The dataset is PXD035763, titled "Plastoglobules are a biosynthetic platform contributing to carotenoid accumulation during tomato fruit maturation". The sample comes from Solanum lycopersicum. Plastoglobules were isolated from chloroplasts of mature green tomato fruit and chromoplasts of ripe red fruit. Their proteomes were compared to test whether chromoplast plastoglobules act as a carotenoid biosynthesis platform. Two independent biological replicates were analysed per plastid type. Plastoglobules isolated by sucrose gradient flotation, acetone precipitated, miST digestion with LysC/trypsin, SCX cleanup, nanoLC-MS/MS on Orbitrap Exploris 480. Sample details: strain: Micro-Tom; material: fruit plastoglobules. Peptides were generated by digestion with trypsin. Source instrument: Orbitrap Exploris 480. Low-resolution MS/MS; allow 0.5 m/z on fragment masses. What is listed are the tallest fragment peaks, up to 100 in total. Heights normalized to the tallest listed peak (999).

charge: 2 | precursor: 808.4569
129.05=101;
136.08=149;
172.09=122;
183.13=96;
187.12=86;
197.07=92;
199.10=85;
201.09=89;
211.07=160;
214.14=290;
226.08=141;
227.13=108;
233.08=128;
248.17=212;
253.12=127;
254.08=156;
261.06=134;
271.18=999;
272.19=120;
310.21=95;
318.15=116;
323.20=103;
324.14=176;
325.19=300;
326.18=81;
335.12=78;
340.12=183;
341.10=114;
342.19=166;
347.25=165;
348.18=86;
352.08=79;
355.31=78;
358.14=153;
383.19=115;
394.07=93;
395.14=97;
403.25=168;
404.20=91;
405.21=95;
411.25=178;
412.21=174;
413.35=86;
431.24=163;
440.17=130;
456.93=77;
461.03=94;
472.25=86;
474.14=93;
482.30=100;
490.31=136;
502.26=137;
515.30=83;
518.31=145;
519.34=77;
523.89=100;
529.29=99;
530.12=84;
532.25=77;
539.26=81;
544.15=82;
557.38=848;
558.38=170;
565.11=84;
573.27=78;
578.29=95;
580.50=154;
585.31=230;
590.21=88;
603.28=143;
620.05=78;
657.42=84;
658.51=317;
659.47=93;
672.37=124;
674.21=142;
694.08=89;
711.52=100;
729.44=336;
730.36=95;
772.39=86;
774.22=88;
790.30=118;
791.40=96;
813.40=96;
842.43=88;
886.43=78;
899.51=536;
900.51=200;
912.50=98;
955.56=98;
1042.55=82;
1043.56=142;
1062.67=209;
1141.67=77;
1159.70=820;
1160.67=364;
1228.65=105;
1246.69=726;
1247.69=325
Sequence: VNGVSPYGIATPLVTK (99%)
Molecular formula: C74H122N18O22
Monoisotopic mass: 1614.8981 Da
Cleavages seen: 12 of 15
Explained peaks: 248.17 is y2, 347.25 is y3, 557.38 is y5, 658.51 is y6, 729.44 is y7, 842.43 is y8, 899.51 is y9, 1062.67 is y10, 532.25 is y10 2+, 1159.70 is y11, 580.50 is y11 2+, 1246.69 is y12, 214.14 is b2, 271.18 is b3, 1141.67 is y11-H2O, 197.07 is b2-NH3, 253.12 is b3-H2O, 254.08 is b3-NH3, 352.08 is b4-H2O, 440.17 is b5-NH3, 1042.55 is b11-NH3, 342.19 is a4, 136.08 is Y immonium, 558.38 is y5 iso1, 659.47 is y6 iso1, 730.36 is y7 iso1, 900.51 is y9 iso1, 1160.67 is y11 iso1, 1247.69 is y12 iso1